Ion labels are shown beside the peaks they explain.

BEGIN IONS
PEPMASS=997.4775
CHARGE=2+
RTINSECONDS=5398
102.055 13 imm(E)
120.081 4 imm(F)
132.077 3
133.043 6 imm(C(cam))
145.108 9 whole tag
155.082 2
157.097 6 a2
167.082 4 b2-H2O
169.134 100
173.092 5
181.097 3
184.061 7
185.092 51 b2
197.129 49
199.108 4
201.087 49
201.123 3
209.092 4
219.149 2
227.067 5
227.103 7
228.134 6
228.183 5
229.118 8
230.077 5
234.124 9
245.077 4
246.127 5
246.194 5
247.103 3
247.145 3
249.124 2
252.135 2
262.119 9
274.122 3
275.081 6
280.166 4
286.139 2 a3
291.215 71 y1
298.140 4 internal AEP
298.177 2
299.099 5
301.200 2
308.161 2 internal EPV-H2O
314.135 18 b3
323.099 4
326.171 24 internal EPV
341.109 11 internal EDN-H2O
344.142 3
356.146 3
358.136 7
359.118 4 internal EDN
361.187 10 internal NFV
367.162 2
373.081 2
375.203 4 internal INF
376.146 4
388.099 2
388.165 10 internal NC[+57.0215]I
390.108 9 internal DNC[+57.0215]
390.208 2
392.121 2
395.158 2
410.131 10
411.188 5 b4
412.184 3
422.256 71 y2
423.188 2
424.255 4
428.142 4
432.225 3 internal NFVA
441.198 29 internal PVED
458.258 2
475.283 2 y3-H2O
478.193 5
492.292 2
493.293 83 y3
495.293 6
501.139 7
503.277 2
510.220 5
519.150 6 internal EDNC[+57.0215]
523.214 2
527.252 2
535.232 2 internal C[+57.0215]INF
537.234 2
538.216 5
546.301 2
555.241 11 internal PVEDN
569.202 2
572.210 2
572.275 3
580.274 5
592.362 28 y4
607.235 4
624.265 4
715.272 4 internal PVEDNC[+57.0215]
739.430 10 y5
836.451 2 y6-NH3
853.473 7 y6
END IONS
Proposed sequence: [+42.0106]-AAEPVEDNC[+57.0215]INFVAMK[+144.1021] [99%]
Modifications: acetylation on the N-terminus, carbamidomethylation on C9 and an iTRAQ 4-plex tag on K16
Molecular formula: C83[13C]3H136N21[15N]O28S2
Precursor mass error: -0.1 ppm
Explained intensity: 54%
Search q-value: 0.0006

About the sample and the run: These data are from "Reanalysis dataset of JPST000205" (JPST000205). Organism of origin: Homo sapiens. Recorded for this sample: strain: HCT116; material: cells; health: colorectal cancer; itraq mix: metastatic clone (116, 117) vs non-metastatic parent clone (114, 115). The digestion used trypsin. Note that the instrument was LTQ Orbitrap Velos.